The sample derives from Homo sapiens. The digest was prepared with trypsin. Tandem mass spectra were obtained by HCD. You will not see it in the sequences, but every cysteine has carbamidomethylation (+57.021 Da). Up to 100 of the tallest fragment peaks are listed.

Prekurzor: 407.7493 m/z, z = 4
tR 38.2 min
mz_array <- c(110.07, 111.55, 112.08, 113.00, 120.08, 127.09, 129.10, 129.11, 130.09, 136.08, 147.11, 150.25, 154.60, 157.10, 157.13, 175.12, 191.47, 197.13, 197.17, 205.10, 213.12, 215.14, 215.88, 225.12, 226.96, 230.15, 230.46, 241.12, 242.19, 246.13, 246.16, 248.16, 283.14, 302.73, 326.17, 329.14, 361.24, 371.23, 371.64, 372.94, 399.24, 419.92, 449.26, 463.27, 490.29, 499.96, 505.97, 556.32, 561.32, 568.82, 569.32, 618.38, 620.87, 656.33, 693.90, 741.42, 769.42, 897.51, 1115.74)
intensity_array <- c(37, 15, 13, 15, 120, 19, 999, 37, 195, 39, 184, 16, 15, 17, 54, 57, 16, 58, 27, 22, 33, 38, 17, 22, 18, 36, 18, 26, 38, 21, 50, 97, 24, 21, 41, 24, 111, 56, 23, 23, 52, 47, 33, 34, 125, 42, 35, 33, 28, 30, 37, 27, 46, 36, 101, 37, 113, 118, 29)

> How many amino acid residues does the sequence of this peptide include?
A total of 13 residues.

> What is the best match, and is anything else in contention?
LKELREQLKELTK (prob. 0.99)

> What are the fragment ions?
y1 = 147.11 | y2 = 248.16 | y3 = 361.24 | y4 = 490.29 | y5 = 618.38 | y10^3+ = 419.92 | y11^2+ = 693.90 | b2 = 242.19 | b3 = 371.23 | b7 = 897.51 | b7^2+ = 449.26 | y1-18 = 129.10 | y1-17 = 130.09 | y2-18 = 230.15 | y10-17^2+ = 620.87 | int ELR = 399.24 | Imm-R = 129.11

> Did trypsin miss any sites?
3, after K2, R5 and K9.

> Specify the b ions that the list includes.
b2, b3 and b7.